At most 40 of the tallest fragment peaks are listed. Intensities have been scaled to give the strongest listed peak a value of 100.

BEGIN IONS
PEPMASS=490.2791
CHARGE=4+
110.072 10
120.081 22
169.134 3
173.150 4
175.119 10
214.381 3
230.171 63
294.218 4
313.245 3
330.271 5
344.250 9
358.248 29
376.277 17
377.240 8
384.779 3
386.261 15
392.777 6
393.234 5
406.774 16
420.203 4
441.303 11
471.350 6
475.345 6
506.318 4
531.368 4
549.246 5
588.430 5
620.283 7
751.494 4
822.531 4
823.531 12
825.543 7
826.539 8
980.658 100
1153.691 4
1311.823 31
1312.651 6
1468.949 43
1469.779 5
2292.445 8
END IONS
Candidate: IK[+229.1629]FK[+229.1629]ESFAEMNR (90%)
Molecular formula: C83[13C]8H146N20[15N]2O23S; Calculated monoisotopic mass: 1957.0861 Da; Bonds covered: 5 of 11; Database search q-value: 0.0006; Neutral mass: 1957.087 Da
What each peak is:
120.08  immonium F
175.12  y1
230.17  intact tag
420.20  y3
471.35  b2
549.25  y4
620.28  y5

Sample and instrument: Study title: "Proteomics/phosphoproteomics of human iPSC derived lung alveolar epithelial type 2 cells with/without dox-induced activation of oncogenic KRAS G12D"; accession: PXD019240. Species sampled: Homo sapiens. Sample details: strain: iPSC line with NKX2-1 GFP and SFTPC tdTomato reporters; material: iPSC-derived alveolar epithelial type 2 cells; genotype: doxycycline-inducible KRAS G12D in AAVS1; extract: whole proteome; tmt mix: doxycycline vs vehicle. Proteolysis was carried out with trypsin. Instrument of acquisition: Q Exactive HF-X. The software merged each recognised isotope cluster into one peak at charge 1.